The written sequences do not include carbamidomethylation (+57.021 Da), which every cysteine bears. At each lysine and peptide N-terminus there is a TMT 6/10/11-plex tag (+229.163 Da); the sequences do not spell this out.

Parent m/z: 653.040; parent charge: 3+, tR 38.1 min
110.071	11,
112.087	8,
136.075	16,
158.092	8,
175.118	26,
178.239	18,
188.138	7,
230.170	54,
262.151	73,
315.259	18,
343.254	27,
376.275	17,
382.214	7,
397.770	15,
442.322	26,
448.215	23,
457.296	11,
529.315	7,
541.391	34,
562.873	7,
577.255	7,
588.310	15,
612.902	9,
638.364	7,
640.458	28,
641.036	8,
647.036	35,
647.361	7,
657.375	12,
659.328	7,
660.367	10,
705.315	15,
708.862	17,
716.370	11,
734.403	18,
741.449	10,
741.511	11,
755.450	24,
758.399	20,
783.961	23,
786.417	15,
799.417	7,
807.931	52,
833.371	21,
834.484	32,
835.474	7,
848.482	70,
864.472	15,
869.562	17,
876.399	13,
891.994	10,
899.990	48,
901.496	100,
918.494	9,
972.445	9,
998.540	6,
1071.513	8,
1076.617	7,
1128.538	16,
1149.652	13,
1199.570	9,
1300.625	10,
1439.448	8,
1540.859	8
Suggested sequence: IVVVTAGVRQQEGESR (99%)
Matched intensity: 60%; Bond coverage: 13 of 15; Taxon: Felis catus; Observed mass: 1956.098 Da; Residues the ladder does not order: A6-G7, V8-R9
Fragment annotation: 112.09 is immonium R-17; 158.09 is y1-17; 175.12 is y1; 230.17 is cleaved tag; 262.15 is y2; 315.26 is a1; 343.25 is b1; 442.32 is b2; 448.22 is y4; 541.39 is b3; 562.87 is b9^2+; 577.26 is y5; 640.46 is b4; 647.04 is prec-18^3+; 647.36 is prec-17^3+; 659.33 is y12^2+; 705.32 is y6; 708.86 is y13^2+; 741.51 is b5; 755.45 is b12^2+; 758.40 is y14^2+; 783.96 is b13^2+; 799.42 is y15-17^2+; 807.93 is y15^2+; 833.37 is y7; 848.48 is b14^2+; 869.56 is b7; 891.99 is b15^2+; 972.45 is y8-17; 1071.51 is y9-17; 1128.54 is y10-17; 1199.57 is y11-17; 1300.63 is y12-17

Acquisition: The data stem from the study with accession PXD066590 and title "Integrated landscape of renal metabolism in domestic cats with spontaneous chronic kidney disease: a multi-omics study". The sample was obtained from Felis catus. Conditions of this sample: material: kidney medulla. Proteolytic enzyme: trypsin. The peptides were measured on Orbitrap Fusion Lumos.